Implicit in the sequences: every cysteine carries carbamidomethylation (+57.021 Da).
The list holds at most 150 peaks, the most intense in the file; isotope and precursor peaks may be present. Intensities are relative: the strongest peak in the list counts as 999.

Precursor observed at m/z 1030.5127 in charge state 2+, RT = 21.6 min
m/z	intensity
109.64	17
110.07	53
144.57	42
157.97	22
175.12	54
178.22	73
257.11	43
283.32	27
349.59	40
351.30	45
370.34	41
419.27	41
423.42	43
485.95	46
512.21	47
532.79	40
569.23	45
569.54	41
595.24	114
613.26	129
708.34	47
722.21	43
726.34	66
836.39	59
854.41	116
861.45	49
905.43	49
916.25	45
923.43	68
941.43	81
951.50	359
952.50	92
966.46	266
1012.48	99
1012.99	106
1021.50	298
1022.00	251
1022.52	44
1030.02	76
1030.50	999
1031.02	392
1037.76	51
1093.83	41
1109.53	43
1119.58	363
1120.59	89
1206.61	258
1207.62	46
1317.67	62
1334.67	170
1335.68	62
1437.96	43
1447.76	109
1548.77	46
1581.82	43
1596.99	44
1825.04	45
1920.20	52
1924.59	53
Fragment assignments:
H immonium	110.07
y1	175.12
b5	512.21
b6-H2O	595.24
b6	613.26
b7-H2O	708.34
b7	726.34
b8-H2O	836.39
b8	854.41
b9-H2O	923.43
b9	941.43
y9	951.50
y9 iso1	952.50
prec-H2O++	1021.50
prec-H2O++ iso1	1022.00
y10	1022.52
b11	1109.53
y11	1119.58
y11 iso1	1120.59
y12	1206.61
y13-NH3	1317.67
y13	1334.67
y13 iso1	1335.68
y14	1447.76
Best match: ETGSHTLQSPAPPSSHSLAR - 0.90
Mods: none
Monoisotopic mass: 2059.0083 Da
Precursor mass error: +1.2 ppm
Matched intensity: 49%
Cleavages seen: 8 of 19
Stretches of unproven order: E1-H5, P12-A19

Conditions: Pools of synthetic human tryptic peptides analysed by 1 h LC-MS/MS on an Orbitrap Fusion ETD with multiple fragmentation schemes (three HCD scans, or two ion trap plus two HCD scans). Experimental condition: run type: standard. Fragmentation: HCD. Sample: chemically synthesised peptides.